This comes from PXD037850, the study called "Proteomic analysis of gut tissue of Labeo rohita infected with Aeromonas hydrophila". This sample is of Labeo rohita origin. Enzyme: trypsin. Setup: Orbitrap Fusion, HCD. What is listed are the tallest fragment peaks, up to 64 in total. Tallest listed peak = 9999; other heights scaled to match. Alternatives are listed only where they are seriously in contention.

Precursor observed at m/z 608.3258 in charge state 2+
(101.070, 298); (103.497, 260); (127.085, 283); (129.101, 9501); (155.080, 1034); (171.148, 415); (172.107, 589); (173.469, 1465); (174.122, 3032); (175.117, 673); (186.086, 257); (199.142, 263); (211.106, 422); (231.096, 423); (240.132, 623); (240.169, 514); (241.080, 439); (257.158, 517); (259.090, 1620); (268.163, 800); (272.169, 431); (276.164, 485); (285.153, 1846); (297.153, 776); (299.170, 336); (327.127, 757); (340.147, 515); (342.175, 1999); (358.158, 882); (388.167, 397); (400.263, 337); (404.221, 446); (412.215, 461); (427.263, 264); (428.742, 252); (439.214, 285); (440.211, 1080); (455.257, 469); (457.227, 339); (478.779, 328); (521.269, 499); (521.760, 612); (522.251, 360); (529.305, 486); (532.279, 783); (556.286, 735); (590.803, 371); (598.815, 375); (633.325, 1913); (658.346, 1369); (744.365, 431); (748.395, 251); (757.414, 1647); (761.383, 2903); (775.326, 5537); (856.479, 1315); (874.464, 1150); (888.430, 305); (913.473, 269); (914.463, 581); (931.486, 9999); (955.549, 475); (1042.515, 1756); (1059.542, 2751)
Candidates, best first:
- (cam)-VQGLQTQQTR (85%)
Matched intensity: 55%; Cleavages seen: 9 of 9; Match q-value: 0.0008; Source protein: Collagen alpha-3(VI) chain-like protein (ROHU_018803, A0A498NB91); Residues: 4245-4254; Species: Labeo rohita; Stretches of unproven order: none
Fragment matches:
| m/z | ion |
|---|---|
| 175.12 | y1 |
| 276.16 | y2 |
| 404.22 | y3 |
| 532.28 | y4 |
| 633.33 | y5 |
| 761.38 | y6 |
| 874.46 | y7 |
| 931.49 | y8 |
| 1059.54 | y9 |
| 285.15 | b2 |
| 342.18 | b3 |
| 455.26 | b4 |
| 913.47 | y8-18 |
| 914.46 | y8-17 |
| 1042.52 | y9-17 |
| 521.27 | y9-18^2 |
| 521.76 | y9-17^2 |
| 129.10 | a1 |
| 257.16 | a2 |
| 427.26 | a4 |
| 186.09 | internal-QG |
| 299.17 | internal-QGL |
| 101.07 | imm Q |